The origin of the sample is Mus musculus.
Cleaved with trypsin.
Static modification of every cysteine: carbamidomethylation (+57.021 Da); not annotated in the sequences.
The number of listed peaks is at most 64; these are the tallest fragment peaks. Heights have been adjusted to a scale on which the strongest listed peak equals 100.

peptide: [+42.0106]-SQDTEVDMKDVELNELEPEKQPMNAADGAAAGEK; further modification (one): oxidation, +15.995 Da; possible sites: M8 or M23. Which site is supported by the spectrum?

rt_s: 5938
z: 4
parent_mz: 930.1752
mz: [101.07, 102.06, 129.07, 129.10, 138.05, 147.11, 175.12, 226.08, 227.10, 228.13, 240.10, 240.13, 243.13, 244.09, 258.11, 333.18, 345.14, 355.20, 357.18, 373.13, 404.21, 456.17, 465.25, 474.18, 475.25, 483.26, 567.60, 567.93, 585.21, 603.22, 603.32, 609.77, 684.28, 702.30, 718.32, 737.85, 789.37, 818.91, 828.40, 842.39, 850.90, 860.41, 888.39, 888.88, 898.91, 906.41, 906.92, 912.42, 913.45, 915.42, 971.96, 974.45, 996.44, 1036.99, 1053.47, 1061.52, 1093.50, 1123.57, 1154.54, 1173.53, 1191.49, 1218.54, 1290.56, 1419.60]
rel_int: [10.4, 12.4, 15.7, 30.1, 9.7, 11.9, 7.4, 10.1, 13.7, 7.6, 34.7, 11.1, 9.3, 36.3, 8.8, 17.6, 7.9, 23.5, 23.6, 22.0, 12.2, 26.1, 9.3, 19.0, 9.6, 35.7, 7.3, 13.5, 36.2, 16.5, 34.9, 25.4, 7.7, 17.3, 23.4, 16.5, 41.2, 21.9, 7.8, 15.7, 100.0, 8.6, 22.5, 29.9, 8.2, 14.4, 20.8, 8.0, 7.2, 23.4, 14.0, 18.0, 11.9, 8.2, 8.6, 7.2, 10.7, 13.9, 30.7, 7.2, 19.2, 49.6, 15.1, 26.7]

The site of modification is M23; the peptide is [+42.0106]-SQDTEVDMKDVELNELEPEKQPM[+15.9949]NAADGAAAGEK. Checked against y17++ at 850.90, y13 at 1218.54 and b12 at 1419.60: M23 fits, no fit for M8.

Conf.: almost certain
Assigned peaks: 101.07 imm. Q | 102.06 a1 | 129.07 int. GA | 129.10 y1-H2O | 147.11 y1 | 227.10 int. EP | 228.13 int. LN | 240.10 b2-H2O | 243.13 int. EL | 244.09 int. QD | 258.11 b2 | 333.18 y3 | 345.14 a3 | 355.20 int. PEK | 357.18 int. ELN | 373.13 b3 | 404.21 y4 | 456.17 b4-H2O | 474.18 b4 | 475.25 y5 | 483.26 int. PEKQ | 567.60 y17+++ | 567.93 y17+++ isotope | 585.21 b5-H2O | 603.22 b5 | 603.32 y7 | 609.77 y13++ | 684.28 b6-H2O | 702.30 b6 | 737.85 y15++ | 789.37 y9 | 842.39 y10-H2O | 850.90 y17++ | 860.41 y10 | 888.39 b15++ | 888.88 b15++ isotope | 906.41 y18-H2O++ | 906.92 y18-NH3++ | 915.42 y18++ | 971.96 y19++ | 974.45 y11 | 1093.50 y21++ | 1154.54 y13-CH4SO | 1191.49 b10 | 1218.54 y13 | 1290.56 b11 | 1419.60 b12